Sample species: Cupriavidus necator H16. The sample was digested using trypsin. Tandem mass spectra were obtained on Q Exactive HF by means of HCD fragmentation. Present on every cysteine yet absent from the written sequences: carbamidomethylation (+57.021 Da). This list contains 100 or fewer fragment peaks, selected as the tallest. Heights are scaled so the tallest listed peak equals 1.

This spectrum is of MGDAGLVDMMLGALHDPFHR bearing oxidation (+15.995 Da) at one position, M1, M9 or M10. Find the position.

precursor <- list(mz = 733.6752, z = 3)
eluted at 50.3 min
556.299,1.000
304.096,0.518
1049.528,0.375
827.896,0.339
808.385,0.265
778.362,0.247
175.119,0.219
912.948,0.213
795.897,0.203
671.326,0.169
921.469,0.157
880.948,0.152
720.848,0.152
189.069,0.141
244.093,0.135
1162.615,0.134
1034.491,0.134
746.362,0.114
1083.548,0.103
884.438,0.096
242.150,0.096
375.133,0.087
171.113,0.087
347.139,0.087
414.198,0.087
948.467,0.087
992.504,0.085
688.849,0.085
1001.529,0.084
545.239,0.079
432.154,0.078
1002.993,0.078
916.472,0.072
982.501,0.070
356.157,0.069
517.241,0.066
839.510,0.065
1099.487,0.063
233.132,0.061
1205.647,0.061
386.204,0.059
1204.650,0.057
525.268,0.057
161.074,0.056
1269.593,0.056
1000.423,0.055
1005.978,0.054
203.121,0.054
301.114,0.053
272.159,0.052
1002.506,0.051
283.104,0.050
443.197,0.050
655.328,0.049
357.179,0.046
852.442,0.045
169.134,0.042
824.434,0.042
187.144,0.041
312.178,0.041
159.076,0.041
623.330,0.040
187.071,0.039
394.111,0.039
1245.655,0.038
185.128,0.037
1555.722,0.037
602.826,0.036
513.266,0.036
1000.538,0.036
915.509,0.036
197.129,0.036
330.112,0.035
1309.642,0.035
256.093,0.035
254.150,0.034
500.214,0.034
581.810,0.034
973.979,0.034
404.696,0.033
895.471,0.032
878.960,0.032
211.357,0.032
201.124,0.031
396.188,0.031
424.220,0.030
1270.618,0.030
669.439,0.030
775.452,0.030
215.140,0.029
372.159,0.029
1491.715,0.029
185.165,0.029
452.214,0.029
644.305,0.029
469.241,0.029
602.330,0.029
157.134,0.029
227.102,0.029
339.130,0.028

The peptide is MGDAGLVDMM[Oxidation]LGALHDPFHR, with the modification on M10. Take y11++ at 655.328 and y11 at 1309.642: this evidence fits M10 and not M9. b3 at 304.096, y13++ at 778.362 and y14++ at 827.896 can be explained by M10 but not by M1.

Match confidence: 95%
Labelled peaks:
  157.13 int(AL-CO)
  159.08 int(DA-CO)
  161.07 a2
  171.11 int(GL)
  175.12 y1
  185.13 int(AL)
  187.07 int(DA)
  189.07 b2
  242.15 int(AGL)
  244.09 int(GDA)
  301.11 int(GDAG)
  304.10 b3
  312.18 y2
  347.14 a4
  357.18 int(DAGL)
  375.13 b4
  394.11 int(DMM[Oxidation])
  404.70 y6++
  432.15 b5
  517.24 a6
  525.27 y9++
  545.24 b6
  556.30 y4
  581.81 y10++
  623.33 y11-CH4SO++
  644.31 b7
  655.33 y11++
  671.33 y5
  688.85 y12-CH4SO++
  720.85 y12++
  746.36 y13-CH4SO++
  778.36 y13++
  795.90 y14-CH4SO++
  808.39 y6
  827.90 y14++
  852.44 y15-CH4SO++
  880.95 y16-CH4SO++
  884.44 y15++
  912.95 y16++
  916.47 y17-CH4SO++
  921.47 y7
  948.47 y17++
  973.98 y18-CH4SO++
  992.50 y8
  1005.98 y18++
  1034.49 y19++
  1049.53 y9
  1162.62 y10
  1245.66 y11-CH4SO
  1309.64 y11
  1491.72 y13-CH4SO
  1555.72 y13